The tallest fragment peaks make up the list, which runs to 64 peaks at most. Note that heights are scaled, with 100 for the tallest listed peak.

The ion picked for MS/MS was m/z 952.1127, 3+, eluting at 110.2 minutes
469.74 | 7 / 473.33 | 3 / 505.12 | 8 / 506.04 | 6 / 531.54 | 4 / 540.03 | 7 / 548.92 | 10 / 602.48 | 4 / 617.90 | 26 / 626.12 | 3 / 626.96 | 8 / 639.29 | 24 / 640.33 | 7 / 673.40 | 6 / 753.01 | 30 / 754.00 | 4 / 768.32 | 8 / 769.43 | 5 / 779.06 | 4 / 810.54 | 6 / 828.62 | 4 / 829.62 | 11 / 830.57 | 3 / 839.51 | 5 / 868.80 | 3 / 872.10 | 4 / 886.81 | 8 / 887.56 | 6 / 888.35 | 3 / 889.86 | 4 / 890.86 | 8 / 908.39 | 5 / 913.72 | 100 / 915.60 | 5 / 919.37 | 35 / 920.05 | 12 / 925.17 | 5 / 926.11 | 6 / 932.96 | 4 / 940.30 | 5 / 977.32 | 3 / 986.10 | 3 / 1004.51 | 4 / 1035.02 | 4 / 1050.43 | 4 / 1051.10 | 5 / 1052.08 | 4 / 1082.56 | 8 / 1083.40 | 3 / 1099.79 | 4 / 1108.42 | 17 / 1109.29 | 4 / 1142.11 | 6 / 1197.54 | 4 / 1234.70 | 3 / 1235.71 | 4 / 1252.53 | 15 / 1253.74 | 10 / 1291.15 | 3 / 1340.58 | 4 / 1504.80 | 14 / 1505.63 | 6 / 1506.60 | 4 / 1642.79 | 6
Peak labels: {"y5": 639.29, "y6 +E": 768.32, "y7 +A": 839.51, "y8 +T": 940.30, "y10 +AA": 1082.56, "y11 +D": 1197.54, "y14 +PPI": 1504.80, "y14^2": 753.01, "b4": 602.48, "b5 +A": 673.40, "b6 +H": 810.54, "b9^2 +QAS": 548.92, "b14^2": 829.62, "b15^2 +D": 886.81, "b24^2": 1340.58, "b11-98": 1252.53, "b11-98^2": 626.96, "b16-18^2": 913.72, "b20^2 or b21-98^2": 1108.42, "precursor-98^3": 919.37, "y5 iso1": 640.33, "y6 iso1": 769.43, "y10 iso1": 1083.40, "y14 iso1": 1505.63}
Best candidate: [+229.1629]-ETAAAHQASSS[+79.9663]PPIDAATAEPYGFR - fair, 80%; alternatively [+229.1629]-ETAAAHQASS[+79.9663]SPPIDAATAEPYGFR - speculative, 10%; alternatively [+229.1629]-ETAAAHQAS[+79.9663]SSPPIDAATAEPYGFR - speculative, 10%
Same sequence; the site is what is uncertain.
Taxon: Mus musculus
Observed mass: 2853.316 Da

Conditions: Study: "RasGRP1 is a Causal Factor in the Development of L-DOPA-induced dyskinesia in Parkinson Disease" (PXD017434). Species sampled: Mus musculus. Protein cleavage by trypsin. The spectra come from Orbitrap Fusion, and fragmentation was by CID. Fragment tolerance: 0.5 m/z.